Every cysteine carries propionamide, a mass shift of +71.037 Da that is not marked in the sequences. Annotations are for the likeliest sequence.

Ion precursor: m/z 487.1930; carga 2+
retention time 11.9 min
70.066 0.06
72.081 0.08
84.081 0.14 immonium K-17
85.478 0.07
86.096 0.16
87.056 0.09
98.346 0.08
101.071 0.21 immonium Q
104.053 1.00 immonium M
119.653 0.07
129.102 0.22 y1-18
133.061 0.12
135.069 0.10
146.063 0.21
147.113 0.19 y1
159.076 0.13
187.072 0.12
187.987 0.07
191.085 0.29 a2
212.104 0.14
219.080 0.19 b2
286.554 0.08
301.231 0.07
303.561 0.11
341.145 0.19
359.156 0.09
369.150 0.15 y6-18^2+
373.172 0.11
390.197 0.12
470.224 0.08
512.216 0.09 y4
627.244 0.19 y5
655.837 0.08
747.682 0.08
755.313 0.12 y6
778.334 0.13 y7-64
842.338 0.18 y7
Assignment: MSQDSMM(ox)K (50%); else MSQDSM(ox)MK (45%)
Positional isomers that this scan does not fully resolve.
Neutral mass: 972.371 Da

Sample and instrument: The sample under study is from Bos taurus. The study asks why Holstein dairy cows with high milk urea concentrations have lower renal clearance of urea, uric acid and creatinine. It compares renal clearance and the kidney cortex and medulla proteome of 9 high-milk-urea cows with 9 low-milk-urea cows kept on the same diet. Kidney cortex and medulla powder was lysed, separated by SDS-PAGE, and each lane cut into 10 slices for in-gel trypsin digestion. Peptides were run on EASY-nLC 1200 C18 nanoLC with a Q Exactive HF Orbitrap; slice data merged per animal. Sample details: strain: German Holstein; material: kidney cortex and medulla; medium: total mixed ration, 15% crude protein. The digestion used trypsin. Mass spectrometer used: Q Exactive HF.